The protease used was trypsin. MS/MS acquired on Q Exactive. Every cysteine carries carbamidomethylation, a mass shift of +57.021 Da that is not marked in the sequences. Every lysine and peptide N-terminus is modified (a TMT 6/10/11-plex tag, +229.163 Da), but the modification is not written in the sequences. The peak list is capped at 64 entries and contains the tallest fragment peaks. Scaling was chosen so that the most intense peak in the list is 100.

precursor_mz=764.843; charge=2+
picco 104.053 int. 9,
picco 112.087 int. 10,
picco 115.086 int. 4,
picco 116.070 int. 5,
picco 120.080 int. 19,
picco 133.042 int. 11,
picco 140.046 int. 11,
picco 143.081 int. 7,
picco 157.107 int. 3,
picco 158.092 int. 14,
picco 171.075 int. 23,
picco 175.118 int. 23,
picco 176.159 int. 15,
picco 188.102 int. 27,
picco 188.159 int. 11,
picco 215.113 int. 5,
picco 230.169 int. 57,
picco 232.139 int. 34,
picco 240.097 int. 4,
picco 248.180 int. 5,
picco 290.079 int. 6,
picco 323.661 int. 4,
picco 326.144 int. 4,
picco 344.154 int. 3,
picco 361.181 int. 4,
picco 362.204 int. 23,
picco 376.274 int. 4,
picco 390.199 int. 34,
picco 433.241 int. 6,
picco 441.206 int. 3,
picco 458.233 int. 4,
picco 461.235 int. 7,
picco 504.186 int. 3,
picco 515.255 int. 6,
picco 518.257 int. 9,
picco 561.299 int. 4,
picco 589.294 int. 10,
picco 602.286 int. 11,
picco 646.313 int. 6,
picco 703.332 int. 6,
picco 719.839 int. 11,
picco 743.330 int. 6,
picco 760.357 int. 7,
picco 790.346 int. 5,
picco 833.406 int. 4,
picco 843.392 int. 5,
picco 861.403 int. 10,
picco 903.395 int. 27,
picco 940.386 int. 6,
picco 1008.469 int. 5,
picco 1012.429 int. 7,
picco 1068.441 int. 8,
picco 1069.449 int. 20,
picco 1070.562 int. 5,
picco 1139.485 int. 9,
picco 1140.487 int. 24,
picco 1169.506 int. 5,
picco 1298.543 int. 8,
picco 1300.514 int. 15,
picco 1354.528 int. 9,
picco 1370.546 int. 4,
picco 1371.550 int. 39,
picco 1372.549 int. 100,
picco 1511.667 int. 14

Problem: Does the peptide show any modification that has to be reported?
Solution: No modifications to list.

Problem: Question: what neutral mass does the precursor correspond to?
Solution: Mass (neutral) 1527.671 Da, computed as (m/z − 1.00728) × 2.

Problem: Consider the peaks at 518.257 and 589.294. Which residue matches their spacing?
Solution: The residue matching the gap of 71.037 is alanine (A), residue mass 71.037.

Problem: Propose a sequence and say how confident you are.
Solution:
* CAGAGGGTFCEGR [firm, 99%]

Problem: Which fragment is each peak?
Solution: [(112.087, "immonium R-NH3"), (120.080, "immonium F"), (133.042, "immonium C(cam)"), (157.107, "y1-H2O"), (158.092, "y1-NH3"), (175.118, "y1"), (215.113, "y2-NH3"), (230.169, "cleaved tag"), (232.139, "y2"), (344.154, "y3-NH3"), (361.181, "y3"), (362.204, "a1"), (390.199, "b1"), (433.241, "a2"), (461.235, "b2"), (504.186, "y4-NH3"), (518.257, "b3"), (561.299, "a4"), (589.294, "b4"), (646.313, "b5"), (703.332, "b6"), (760.357, "b7"), (833.406, "a8"), (843.392, "b8-H2O"), (861.403, "b8"), (940.386, "y9"), (1008.469, "b9"), (1068.441, "y11"), (1139.485, "y12")]